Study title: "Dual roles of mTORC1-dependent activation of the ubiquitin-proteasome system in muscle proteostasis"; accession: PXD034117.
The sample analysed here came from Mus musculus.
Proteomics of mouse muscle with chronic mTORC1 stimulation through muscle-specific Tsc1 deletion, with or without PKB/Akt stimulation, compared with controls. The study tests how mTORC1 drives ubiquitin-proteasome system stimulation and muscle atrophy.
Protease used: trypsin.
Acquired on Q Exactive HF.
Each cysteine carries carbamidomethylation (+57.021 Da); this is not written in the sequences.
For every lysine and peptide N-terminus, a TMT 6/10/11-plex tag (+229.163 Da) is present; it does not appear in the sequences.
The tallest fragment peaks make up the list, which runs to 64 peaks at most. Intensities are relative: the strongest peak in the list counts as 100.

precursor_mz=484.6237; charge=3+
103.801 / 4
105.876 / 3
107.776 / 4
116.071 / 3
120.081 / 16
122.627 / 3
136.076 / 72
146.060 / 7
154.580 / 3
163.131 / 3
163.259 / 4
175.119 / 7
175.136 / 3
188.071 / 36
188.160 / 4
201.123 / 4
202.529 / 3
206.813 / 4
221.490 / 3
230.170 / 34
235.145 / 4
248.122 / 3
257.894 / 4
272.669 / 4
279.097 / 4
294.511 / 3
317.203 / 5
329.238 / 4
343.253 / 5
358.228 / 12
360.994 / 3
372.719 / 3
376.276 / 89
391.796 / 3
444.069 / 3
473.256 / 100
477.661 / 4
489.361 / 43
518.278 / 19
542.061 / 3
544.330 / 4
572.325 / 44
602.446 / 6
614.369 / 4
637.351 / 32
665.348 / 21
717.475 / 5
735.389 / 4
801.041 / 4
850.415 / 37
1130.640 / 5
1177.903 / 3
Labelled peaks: y1 +K (376.276), y2 +L (489.361), y3 +L (602.446), y4 +D (717.475), b1 +Q (358.228), b2 +D (473.256), b3 +V (572.325), b4 +Y (735.389), b5 +D (850.415), a3 (544.330), internal-YD (279.097), imm(Y) (136.076), cleaved tag (230.170)
Leading candidate: QDVYDLLK
Confidence in the match: 99%
Modified residues: only the fixed ones; Precursor error: +3.8 ppm; Share of listed intensity explained: 64%; Bonds covered: 7 of 7; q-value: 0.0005; Source protein: 26S proteasome non-ATPase regulatory subunit 1 (Psmd1, Q3TXS7); Organism: Mus musculus; Precursor neutral mass: 1450.849 Da